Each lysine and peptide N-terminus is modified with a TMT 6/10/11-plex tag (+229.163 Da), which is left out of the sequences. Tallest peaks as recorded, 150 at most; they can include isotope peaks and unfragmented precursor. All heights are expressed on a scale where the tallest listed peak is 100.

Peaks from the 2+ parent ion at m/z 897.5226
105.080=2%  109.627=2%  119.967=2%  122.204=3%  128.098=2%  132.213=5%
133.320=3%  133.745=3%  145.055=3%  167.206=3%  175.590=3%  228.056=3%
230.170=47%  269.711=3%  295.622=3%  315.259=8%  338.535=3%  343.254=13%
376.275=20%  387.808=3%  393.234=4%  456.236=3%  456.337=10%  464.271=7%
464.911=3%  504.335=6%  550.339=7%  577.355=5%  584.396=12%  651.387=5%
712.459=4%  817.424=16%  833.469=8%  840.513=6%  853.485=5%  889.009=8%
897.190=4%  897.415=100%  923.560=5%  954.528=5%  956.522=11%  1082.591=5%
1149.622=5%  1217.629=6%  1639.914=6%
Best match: LLQQQTTTTSSK
Estimated confidence: high, 99%
PTMs: only the fixed ones; Formula: C71[13C]8H138N18[15N]2O26; Theoretical neutral mass: 1793.0300 Da; Precursor error: +0.3 ppm; Explained intensity: 40%; Backbone bonds with an ion: 9 of 11; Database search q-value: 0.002; Neutral mass: 1793.031 Da; Termini: one end was not made by the enzyme; Order not fixed by the main ion series: none
What each peak is: 376.28 (y1); 550.34 (y3); 651.39 (y4); 853.49 (y6); 954.53 (y7); 1082.59 (y8); 343.25 (b1); 456.34 (b2); 584.40 (b3); 712.46 (b4); 840.51 (b5); 315.26 (a1); 889.01 (precursor-NH3^2); 230.17 (whole tag)

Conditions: Organism(s): Canis lupus familiaris. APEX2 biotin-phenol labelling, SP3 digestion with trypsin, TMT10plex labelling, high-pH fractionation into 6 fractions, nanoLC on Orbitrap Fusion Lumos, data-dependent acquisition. Experimental condition: strain: MDCK-II. The proteins had been digested by trypsin. These spectra were measured on Orbitrap Fusion Lumos.